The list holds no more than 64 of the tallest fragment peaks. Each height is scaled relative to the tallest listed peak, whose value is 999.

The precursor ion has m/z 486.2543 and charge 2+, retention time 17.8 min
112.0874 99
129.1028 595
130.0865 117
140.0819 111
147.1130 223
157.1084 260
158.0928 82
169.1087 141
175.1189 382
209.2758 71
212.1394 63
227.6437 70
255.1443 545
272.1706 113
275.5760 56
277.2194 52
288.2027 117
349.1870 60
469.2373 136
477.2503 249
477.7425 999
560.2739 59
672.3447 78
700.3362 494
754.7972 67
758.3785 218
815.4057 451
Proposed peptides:
1. RGPTSSNPR, probability 0.99
Elemental formula: C38H66N16O14 | Monoisotopic mass: 970.4944 Da | Bond coverage: 5 of 8 | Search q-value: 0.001 | Protein's organism: Homo sapiens | Measured neutral mass: 970.494 Da | Stretches of unproven order: P3-T4, S5-N7
Annotation:
175.12	y1 +R
272.17	y2 +P
560.27	y5 +SSN
758.38	y7 +PT
815.41	y8 +G
700.34	b7
157.11	y1-H2O
158.09	y1-NH3
255.14	y2-NH3
672.34	a7
477.25	p-H2O^2
477.74	p-NH3^2
112.09	R-NH3 immonium

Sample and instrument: This sample is of Homo sapiens origin. Conditions of this sample: run type: fraction series; material: kidney cortex biopsy, pooled; fraction: gel slice 08. The protein sample was treated with trypsin for digestion. Data acquired on Q Exactive HF.